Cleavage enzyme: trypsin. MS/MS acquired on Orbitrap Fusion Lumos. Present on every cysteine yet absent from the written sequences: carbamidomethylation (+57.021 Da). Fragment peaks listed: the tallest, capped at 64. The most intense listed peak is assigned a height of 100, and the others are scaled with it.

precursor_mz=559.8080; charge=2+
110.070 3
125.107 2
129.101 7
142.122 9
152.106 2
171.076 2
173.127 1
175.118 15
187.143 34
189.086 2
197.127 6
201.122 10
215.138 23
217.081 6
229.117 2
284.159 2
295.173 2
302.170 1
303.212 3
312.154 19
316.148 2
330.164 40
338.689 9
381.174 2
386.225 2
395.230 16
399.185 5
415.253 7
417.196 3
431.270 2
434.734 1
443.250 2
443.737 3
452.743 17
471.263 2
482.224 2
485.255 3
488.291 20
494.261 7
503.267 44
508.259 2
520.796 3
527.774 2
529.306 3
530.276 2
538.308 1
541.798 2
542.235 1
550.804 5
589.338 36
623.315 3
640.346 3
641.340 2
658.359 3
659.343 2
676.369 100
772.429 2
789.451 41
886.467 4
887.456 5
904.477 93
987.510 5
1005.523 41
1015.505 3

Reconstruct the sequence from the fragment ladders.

Precursor: m/z 559.8080; charge: 2+; neutral mass: 1117.601 Da.

y series from the C-terminal end, starting value H2O + H+ (19.018):
y1 175.118: +156.100 = R
y2 303.212: +128.094 = K
y3 431.270: +128.058 = Q
y4 488.291: +57.021 = G
y5 589.338: +101.047 = T
y6 676.369: +87.031 = S
y7 789.451: +113.082 = L/I
y8 904.477: +115.026 = D
y9 1005.523: +101.046 = T
From the last y ion to the whole peptide (MH+): 113.09 = L/I

Beginning at a proton (1.007), read the b ions from the N-terminus:
b2 215.138: +214.131 = maybe L/I + T; order not shown
b3 330.164: +115.026 = D
b4 443.250: +113.086 = L/I
b5 530.276: +87.026 = S

matched_peptide = ITDLSTGQKR; calculated_mass = 1117.609 Da. The mass differences alone cannot distinguish L from I.

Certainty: 99%
Fragment ions:
171.08 int ST-H2O
173.13 int LS-CO
175.12 y1
187.14 a2
189.09 int ST
197.13 b2-H2O
201.12 int LS
215.14 b2
217.08 int TD
229.12 int DL
295.17 y5^2
302.17 a3
303.21 y2
312.15 b3-H2O
316.15 int DLS
330.16 b3
338.69 y6^2
386.23 y7-H2O^2
395.23 y7^2
415.25 a4
417.20 int TDLS
431.27 y3
443.25 b4
443.74 y8-H2O^2
452.74 y8^2
471.26 y4-NH3
488.29 y4
494.26 y9-H2O^2
503.27 y9^2
530.28 b5
550.80 prec-H2O^2
589.34 y5
658.36 y6-H2O
659.34 y6-NH3
676.37 y6
772.43 y7-NH3
789.45 y7
886.47 y8-H2O
887.46 y8-NH3
904.48 y8
987.51 y9-H2O
1005.52 y9